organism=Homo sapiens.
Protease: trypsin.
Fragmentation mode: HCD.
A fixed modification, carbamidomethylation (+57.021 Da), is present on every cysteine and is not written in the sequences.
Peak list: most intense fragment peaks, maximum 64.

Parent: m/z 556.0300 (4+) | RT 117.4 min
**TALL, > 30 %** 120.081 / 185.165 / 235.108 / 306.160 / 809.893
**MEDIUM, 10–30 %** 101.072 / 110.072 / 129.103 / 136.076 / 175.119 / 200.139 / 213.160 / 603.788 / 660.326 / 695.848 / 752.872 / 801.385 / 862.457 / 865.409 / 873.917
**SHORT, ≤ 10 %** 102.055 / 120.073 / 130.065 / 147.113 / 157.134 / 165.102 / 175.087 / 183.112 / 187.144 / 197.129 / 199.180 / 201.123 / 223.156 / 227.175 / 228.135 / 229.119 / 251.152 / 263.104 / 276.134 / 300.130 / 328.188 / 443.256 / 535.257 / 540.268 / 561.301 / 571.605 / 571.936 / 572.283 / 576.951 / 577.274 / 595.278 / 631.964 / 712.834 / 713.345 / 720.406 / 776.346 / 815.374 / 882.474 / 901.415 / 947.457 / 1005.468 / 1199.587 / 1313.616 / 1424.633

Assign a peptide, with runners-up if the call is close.
VLDFQNNAIHYISREDMR
Estimated probability: 90%

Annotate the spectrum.
imm Q 101.072 | imm E 102.055 | imm H 110.072 | imm F 120.081 | imm Y 136.076 | y1 175.119 | internal-IS-18 183.112 | a2 185.165 | internal-IS 201.123 | b2 213.160 | internal-IH-28 223.156 | internal-LD 229.119 | internal-DF-28 235.108 | internal-IH 251.152 | internal-DF 263.104 | internal-FQ 276.134 | internal-NNA 300.130 | y2 306.160 | b3 328.188 | y8^2+ 535.257 | y13^3+ 540.268 | y9-17^2+ 595.278 | y9^2+ 603.788 | y10^2+ 660.326 | y11^2+ 695.848 | y12^2+ 752.872 | y6-17 776.346 | y13-17^2+ 801.385 | y13^2+ 809.893 | y14-17^2+ 865.409 | y14^2+ 873.917 | y15^2+ 947.457